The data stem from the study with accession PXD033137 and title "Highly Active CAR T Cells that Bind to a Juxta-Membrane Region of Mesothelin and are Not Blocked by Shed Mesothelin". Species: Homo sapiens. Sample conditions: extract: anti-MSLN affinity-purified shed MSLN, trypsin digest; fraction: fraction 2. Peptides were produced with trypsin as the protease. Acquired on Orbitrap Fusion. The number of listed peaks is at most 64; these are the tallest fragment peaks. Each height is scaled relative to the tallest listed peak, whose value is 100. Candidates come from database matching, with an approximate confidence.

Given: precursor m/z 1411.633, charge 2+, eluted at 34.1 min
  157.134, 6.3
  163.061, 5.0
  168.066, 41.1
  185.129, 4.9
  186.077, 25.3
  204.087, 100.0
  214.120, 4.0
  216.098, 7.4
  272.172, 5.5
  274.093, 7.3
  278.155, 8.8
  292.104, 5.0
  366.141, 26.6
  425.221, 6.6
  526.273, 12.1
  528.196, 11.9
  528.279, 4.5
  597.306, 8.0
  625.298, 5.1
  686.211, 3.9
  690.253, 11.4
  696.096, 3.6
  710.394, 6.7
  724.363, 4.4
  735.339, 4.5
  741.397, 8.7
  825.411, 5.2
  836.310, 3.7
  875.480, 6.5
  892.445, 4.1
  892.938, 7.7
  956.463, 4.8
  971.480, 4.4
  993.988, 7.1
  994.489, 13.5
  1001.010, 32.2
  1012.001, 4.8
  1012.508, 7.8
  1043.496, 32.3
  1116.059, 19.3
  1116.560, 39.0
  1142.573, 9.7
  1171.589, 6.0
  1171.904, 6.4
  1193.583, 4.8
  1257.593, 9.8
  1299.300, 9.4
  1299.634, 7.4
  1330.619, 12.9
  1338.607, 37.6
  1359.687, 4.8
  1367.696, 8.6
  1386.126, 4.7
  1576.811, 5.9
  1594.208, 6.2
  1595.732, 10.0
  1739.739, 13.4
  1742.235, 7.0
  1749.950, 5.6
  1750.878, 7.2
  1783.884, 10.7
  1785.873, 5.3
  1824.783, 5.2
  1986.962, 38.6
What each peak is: y(2) +MK 278.155, y(3) +F 425.221, y(4) +T 526.273, y(5) +A 597.306, y(6) +L 710.394, y(7) +D 825.411, y(8) +M 956.463, y(9) +S 1043.496, y(10) +V 1142.573, b(2) +AL 185.129, b(5) +SQQ 528.279, b(7) +NV 741.397, b(6)-NH3 625.298, b(7)-NH3 724.363, a(2) 157.134, HexNAc-2H2O oxonium 168.066, HexNAc-H2O oxonium 186.077, HexNAc oxonium 204.087, HexHexNAc oxonium 366.141, Hex2HexNAc oxonium 528.196, Y0²⁺ 892.445, Y1²⁺ 993.988, Y4²⁺ 1257.593, Y5²⁺ 1338.607, Y0 1783.884, Y1 1986.962, NV internal 214.120, SQ internal 216.098, Y1²⁺ iso1 994.489
Proposed peptides:
  ALSQQNVSMDLATFMK with an N-glycan of about 1038 Da, composition not settled (confidence 0.90)
Observed mass: 2821.251 Da